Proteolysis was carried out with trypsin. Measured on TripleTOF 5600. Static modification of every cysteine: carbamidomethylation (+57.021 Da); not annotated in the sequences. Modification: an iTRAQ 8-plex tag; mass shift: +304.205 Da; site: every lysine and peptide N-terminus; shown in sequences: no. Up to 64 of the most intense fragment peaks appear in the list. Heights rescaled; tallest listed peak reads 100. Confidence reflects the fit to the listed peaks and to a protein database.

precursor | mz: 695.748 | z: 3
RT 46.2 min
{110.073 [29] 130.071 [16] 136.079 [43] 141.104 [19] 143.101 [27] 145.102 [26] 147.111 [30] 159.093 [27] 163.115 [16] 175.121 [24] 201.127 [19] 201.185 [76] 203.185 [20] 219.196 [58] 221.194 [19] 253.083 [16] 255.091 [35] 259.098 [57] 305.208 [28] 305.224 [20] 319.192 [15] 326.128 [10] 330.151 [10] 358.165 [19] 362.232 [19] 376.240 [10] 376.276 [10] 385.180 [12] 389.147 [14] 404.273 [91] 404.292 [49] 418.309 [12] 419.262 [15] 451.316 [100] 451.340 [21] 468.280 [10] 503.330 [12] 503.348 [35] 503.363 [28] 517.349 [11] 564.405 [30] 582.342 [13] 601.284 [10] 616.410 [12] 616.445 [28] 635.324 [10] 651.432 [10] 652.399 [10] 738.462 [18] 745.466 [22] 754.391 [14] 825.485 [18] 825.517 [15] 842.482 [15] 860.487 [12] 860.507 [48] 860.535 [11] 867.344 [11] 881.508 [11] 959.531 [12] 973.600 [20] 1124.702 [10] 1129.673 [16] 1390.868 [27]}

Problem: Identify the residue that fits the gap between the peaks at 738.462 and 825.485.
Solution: The peaks are 87.023 apart, matching serine (S) with residue mass 87.032.

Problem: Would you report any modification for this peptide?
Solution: Yes. What should be reported: deamidation on N5.

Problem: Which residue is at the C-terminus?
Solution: Lysine, written K.

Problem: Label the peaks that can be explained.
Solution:
mz,ion
451.316,y1
564.405,y2
651.432,y3
738.462,y4
825.485,y5
404.273,b1
503.348,b2
616.445,b3
745.466,b4
860.507,b5
973.600,b6
842.482,b5-H2O

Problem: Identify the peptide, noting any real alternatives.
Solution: VVLEN[Deamidated]LSSLSSSLK [confident]

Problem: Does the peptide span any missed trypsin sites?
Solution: None present.

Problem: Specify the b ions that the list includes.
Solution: b1, b2, b3, b4, b5 and b6.